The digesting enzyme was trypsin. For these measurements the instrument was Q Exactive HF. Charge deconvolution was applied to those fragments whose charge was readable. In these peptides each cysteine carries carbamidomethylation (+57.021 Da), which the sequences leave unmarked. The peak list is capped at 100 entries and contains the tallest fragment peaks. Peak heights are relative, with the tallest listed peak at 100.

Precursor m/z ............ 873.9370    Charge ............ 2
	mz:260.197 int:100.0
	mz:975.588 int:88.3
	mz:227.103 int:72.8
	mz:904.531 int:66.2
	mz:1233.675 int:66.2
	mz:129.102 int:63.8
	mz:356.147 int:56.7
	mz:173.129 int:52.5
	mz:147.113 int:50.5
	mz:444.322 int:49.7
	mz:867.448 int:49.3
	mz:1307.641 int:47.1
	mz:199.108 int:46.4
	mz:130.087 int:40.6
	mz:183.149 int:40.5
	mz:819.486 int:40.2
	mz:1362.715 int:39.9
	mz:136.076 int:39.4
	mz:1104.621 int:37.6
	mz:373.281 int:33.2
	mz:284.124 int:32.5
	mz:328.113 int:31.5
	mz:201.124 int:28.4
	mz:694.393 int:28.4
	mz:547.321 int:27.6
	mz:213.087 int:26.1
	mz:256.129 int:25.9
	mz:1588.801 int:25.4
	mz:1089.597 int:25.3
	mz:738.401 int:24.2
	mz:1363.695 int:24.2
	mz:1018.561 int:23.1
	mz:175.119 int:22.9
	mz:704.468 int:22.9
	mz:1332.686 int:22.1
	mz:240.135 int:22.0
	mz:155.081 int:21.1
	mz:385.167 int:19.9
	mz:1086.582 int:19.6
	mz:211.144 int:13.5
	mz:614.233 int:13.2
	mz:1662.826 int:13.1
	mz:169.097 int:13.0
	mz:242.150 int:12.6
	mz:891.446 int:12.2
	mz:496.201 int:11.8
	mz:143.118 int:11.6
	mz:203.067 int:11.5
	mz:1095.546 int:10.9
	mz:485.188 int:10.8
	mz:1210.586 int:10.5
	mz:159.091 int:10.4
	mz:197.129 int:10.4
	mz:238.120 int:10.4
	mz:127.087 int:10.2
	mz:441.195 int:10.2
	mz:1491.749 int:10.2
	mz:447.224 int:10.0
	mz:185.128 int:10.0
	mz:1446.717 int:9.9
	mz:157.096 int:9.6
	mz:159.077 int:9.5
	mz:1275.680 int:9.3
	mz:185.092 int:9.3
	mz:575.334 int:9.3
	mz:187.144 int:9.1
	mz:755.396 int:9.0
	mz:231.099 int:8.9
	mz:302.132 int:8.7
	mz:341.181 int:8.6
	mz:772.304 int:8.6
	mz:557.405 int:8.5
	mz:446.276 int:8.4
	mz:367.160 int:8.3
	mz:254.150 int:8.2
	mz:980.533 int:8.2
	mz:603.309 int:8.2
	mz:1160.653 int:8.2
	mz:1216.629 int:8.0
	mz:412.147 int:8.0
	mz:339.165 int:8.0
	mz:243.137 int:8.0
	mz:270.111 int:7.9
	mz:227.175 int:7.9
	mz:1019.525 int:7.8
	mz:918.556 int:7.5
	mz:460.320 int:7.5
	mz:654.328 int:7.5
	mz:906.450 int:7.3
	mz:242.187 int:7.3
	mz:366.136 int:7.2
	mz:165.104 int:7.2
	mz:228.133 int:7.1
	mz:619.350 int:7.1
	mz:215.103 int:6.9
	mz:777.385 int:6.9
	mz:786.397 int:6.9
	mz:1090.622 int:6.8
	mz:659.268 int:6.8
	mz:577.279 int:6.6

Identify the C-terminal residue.
The residue is lysine (K).

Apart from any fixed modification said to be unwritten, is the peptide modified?
The answer is no.

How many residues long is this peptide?
Length: 16 residues.

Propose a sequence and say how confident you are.
TGPEEEEGVDFLAILK (highly likely, 90%)

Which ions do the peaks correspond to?
| m/z | ion |
|---|---|
| 147.113 | y1 |
| 260.197 | y2 |
| 373.281 | y3 |
| 444.322 | y4 |
| 557.405 | y5 |
| 704.468 | y6 |
| 819.486 | y7 |
| 918.556 | y8 |
| 975.588 | y9 |
| 1104.621 | y10 |
| 1233.675 | y11 |
| 1362.715 | y12 |
| 1491.749 | y13 |
| 1588.801 | y14 |
| 159.077 | b2 |
| 256.129 | b3 |
| 385.167 | b4 |
| 772.304 | b7 |
| 129.102 | y1-H2O |
| 130.087 | y1-NH3 |
| 242.187 | y2-H2O |
| 1216.629 | y11-NH3 |
| 786.397 | y14-NH3++ |
| 238.120 | b3-H2O |
| 367.160 | b4-H2O |
| 496.201 | b5-H2O |
| 228.133 | a3 |
| 284.124 | internal GPE |
| 356.147 | internal PEE |
| 447.224 | internal DFLA |
| 485.188 | internal PEEE |
| 614.233 | internal PEEEE |

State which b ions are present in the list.
b2, b3, b4 and b7.

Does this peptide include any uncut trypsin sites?
No site was missed.

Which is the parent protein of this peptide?
Spermatogenesis-associated protein 20-like TRX domain-containing protein (BJF96_g6276, A0AA45AKS3), residues 172 to 187; number of other genes with the same peptide: 1.

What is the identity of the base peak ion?
The signal at m/z 260.197 is annotated y2: the last 2 residues (LK), charge 1+.